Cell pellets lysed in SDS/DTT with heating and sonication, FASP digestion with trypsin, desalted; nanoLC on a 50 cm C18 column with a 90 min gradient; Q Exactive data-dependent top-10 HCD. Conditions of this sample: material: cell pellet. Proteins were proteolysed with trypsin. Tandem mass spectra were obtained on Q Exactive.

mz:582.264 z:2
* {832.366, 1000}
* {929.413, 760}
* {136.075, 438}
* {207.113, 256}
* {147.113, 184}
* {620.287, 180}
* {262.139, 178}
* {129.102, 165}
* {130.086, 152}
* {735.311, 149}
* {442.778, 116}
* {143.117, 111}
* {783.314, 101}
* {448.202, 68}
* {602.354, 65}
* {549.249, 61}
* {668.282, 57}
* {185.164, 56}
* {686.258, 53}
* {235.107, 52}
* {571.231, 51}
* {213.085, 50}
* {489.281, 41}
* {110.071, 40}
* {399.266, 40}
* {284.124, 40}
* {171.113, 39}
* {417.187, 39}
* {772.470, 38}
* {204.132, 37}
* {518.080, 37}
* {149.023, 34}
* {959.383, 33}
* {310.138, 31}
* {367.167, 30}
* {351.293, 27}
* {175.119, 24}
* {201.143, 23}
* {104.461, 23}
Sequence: YAPPDATGEDK (99%)
Formula: C50H74N12O20; Calculated monoisotopic mass: 1162.5142 Da; Share of listed intensity explained: 78%; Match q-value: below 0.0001; Observed mass: 1162.513 Da; Order taken from the database: Y1-A2, G8-E9
Matched peaks:
* {832.366, 1000} = y8
* {929.413, 760} = y9
* {136.075, 438} = imm Y
* {207.113, 256} = a2
* {147.113, 184} = y1
* {620.287, 180} = y6
* {262.139, 178} = y2
* {129.102, 165} = y1-H2O
* {130.086, 152} = y1-NH3
* {735.311, 149} = y7
* {442.778, 116} = ?
* {143.117, 111} = ?
* {783.314, 101} = ?
* {448.202, 68} = y4
* {602.354, 65} = ?
* {549.249, 61} = y5
* {668.282, 57} = ?
* {185.164, 56} = ?
* {686.258, 53} = ?
* {235.107, 52} = b2
* {571.231, 51} = PDATGE internal
* {213.085, 50} = PD internal
* {489.281, 41} = ?
* {110.071, 40} = ?
* {399.266, 40} = ?
* {284.124, 40} = PDA internal
* {171.113, 39} = ?
* {417.187, 39} = ?
* {772.470, 38} = ?
* {204.132, 37} = ?
* {518.080, 37} = ?
* {149.023, 34} = ?
* {959.383, 33} = ?
* {310.138, 31} = PPD internal
* {367.167, 30} = ?
* {351.293, 27} = ?
* {175.119, 24} = ?
* {201.143, 23} = ?
* {104.461, 23} = ?